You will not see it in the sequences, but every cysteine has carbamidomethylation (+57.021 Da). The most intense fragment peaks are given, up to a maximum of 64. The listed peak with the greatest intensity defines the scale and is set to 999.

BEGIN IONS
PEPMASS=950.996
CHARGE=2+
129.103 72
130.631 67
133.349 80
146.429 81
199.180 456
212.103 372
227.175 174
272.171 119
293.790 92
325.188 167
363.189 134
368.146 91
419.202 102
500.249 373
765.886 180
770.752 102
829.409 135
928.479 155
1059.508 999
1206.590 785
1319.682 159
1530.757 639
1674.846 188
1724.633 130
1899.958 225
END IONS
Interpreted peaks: y3+ +SEK (363.189) | y4+ +H (500.249) | y7+ +ETV (829.409) | y8+ +V (928.479) | y9+ +M (1059.508) | y10+ +F (1206.590) | y11+ +L (1319.682) | y13+ +PN (1530.757) | y13++ (765.886) | y15+ +GS (1674.846) | b2+ +LL (227.175) | y1-H2O+ (129.103) | a2+ (199.180) | PN internal (212.103) | PNL internal (325.188)
Assignment: LLGSPNLFMVETVHSEK
Confidence in the match: 99%
PTMs: none | Calculated mass: 1899.9764 Da | Explained intensity: 82% | Bond coverage: 9 of 16 | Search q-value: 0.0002 | Protein: Pyridoxal phosphate homeostasis protein (LOC113494698, A0A7E5VKU6) | Position in protein: 102-118 | Taxon: Trichoplusia ni | Measured neutral mass: 1899.977 Da | Order not fixed by the main ion series: G3-S4, P5-N6, E11-V13, S15-K17

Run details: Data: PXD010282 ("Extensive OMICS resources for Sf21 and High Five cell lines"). Species listed for the study: Spodoptera frugiperda and Trichoplusia ni. Sample conditions: strain: High Five; material: cells; extract: tryptic peptides, high pH reversed-phase prefractionated; method: MaxQuant Andromeda peak list, HCD FTMS. Peptides were produced with trypsin as the protease. Multiply charged fragments may be listed at their singly charged m/z, since the data were charge-deconvoluted.